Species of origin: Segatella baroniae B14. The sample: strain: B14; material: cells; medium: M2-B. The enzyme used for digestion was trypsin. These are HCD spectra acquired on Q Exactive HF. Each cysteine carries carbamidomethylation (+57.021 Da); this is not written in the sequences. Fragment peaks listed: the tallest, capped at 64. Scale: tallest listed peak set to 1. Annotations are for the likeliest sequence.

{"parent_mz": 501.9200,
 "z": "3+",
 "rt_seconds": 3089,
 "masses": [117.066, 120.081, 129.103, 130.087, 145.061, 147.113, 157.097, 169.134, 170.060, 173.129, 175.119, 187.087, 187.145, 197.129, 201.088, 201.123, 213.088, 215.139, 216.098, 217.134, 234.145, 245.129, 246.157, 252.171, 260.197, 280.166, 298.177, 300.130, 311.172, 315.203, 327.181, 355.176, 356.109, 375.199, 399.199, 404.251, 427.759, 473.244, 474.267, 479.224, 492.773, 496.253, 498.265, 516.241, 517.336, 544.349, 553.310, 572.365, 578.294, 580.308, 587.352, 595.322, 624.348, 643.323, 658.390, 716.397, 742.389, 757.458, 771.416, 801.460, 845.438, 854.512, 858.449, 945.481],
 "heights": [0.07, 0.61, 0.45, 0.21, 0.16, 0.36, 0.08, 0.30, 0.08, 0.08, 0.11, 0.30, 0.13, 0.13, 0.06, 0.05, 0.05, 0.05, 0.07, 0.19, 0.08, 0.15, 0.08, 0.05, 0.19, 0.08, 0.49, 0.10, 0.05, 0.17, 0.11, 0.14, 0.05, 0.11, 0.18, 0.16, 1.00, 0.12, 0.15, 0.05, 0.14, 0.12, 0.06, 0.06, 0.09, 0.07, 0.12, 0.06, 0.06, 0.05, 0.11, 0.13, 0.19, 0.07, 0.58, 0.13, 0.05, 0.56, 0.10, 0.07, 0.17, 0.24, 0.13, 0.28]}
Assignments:
a2	117.07
Imm-F	120.08
b2	145.06
y1	175.12
b3	216.10
y8++	473.24
y4	553.31
y10++	580.31
y5	624.35
y6	771.42
y7	858.45
y8	945.48
Interpretation: SGAETLSSFASYKR
How sure: 99%
Not ruled out: none
Modified residues: none
Calculated mass: 1502.7365 Da
Intensity explained: 19%
Cleavages seen: 9 of 13
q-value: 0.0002
Observed mass: 1502.738 Da
Order not fixed by the main ion series: S1-G2, T5-L6, S11-K13
Probably mixed in: FPVNNAVIK (2+), giving y1 147.11, b2 245.13, y2 260.20, y5 544.35, b6 643.32, y6 658.39, b7 742.39, y7 757.46, y8 854.51